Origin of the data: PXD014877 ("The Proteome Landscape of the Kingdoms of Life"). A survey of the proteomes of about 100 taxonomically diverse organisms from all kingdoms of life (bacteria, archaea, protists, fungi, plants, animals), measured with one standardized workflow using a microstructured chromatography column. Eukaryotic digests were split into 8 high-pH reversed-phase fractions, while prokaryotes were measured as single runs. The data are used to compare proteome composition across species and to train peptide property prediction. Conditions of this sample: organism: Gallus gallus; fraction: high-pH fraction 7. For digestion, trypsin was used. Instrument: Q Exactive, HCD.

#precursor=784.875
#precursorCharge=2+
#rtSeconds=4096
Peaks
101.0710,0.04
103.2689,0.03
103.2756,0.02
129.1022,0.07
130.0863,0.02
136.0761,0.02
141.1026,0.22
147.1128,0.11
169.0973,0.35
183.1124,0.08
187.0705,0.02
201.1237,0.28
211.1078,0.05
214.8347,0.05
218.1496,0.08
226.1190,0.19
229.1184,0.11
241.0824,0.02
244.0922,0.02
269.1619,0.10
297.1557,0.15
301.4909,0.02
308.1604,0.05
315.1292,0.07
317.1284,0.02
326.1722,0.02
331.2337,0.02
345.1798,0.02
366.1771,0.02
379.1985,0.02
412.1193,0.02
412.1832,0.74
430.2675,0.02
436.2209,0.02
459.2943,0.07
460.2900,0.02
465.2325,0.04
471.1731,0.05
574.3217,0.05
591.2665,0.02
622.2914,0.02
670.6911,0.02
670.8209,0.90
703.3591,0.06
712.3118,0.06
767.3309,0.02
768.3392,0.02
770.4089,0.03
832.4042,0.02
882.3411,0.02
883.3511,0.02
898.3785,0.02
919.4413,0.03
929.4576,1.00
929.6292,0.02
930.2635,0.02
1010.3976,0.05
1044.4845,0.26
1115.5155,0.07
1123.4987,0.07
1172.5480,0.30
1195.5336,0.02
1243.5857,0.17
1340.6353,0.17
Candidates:
  EVPAGADPEEDQLAK, probability 99%
Modifications: none | Elemental formula: C66H105N17O27 | Bond coverage: 13 of 14 | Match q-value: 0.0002 | Protein's organism: Gallus gallus | Peptide ends: one end was not made by the enzyme | Order not shown by the fragments: E1-V2
Peak assignments: 147.1128 -> y1, 218.1496 -> y2, 331.2337 -> y3, 459.2943 -> y4, 574.3217 -> y5, 703.3591 -> y6, 832.4042 -> y7, 929.4576 -> y8, 465.2325 -> y8++, 1044.4845 -> y9, 1115.5155 -> y10, 1172.5480 -> y11, 1243.5857 -> y12, 622.2914 -> y12++, 1340.6353 -> y13, 670.8209 -> y13++, 229.1184 -> b2, 326.1722 -> b3, 129.1022 -> y1-H2O, 130.0863 -> y1-NH3, 211.1078 -> b2-H2O, 308.1604 -> b3-H2O, 379.1985 -> b4-H2O, 436.2209 -> b5-H2O, 201.1237 -> a2, 141.1026 -> int PA-CO, 169.0973 -> int PA, 187.0705 -> int AD, 226.1190 -> int PAG, 244.0922 -> int DQ, 297.1557 -> int PAGA, 315.1292 -> int AGAD, 412.1832 -> int PAGAD, 471.1731 -> int DPEE, 712.3118 -> int PEEDQL, 101.0710 -> imm Q